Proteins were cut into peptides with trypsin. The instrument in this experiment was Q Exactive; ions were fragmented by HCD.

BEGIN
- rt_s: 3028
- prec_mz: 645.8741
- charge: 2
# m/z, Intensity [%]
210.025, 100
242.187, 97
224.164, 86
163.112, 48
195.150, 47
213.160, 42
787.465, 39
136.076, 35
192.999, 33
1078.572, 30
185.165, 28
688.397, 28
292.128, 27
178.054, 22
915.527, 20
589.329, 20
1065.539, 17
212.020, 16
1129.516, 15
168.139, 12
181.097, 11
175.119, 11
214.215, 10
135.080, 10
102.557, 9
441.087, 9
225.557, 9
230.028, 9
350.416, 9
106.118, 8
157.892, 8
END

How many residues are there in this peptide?
11 amino acid residues.

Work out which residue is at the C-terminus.
Arginine, i.e. R.

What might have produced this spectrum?
LVYQVVAETLR
Estimated confidence: 99%
Close rivals: none close

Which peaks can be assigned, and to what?
y1 = 175.12 | y5 = 589.33 | y6 = 688.40 | y7 = 787.47 | y8 = 915.53 | b2 = 213.16 | b2-H2O = 195.15 | a2 = 185.17 | imm Y = 136.08

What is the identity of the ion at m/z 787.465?
The peak at m/z 787.465 comes from y7, that is, the last 7 residues (VVAETLR), charge 1+.